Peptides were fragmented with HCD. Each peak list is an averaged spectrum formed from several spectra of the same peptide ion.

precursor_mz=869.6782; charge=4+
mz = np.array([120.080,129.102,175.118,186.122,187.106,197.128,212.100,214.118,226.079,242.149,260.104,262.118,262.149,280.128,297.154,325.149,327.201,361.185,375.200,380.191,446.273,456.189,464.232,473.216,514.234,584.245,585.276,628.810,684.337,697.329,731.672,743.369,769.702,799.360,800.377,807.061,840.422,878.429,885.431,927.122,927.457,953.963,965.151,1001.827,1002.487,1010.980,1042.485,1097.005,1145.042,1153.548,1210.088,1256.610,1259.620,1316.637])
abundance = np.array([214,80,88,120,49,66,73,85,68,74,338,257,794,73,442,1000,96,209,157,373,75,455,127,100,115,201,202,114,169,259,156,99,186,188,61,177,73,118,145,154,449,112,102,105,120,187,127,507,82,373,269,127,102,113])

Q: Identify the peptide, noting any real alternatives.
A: E(-18.01)NVMQLFNVLLGDNHGLDIDTLDKDVAHDSR, probability 0.99

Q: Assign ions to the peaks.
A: 120.080 [imm(F)], 175.118 [y1], 186.122 [internal NV-CO], 214.118 [internal NV], 226.079 [b2], 242.149 [internal QL], 260.104 [internal MQ], 262.118 [internal FN], 262.149 [y2], 297.154 [a3], 325.149 [b3], 327.201 [internal NVL], 361.185 [internal FNV], 375.200 [internal LFN], 456.189 [b4], 464.232 [y8 2+], 473.216 [internal NVMQ], 514.234 [y4], 584.245 [b5], 628.810 [y11 2+], 684.337 [y6], 697.329 [b6], 731.672 [y20 3+], 799.360 [y7], 800.377 [y14 2+], 807.061 [y22 3+], 885.431 [y16 2+], 927.122 [y25 3+], 927.457 [y8], 953.963 [y17 2+], 1010.980 [y18 2+], 1042.485 [y9], 1097.005 [y20 2+], 1145.042 [y21-NH3 2+], 1153.548 [y21 2+], 1210.088 [y22 2+], 1256.610 [y11], 1259.620 [y23 2+], 1316.637 [y24 2+]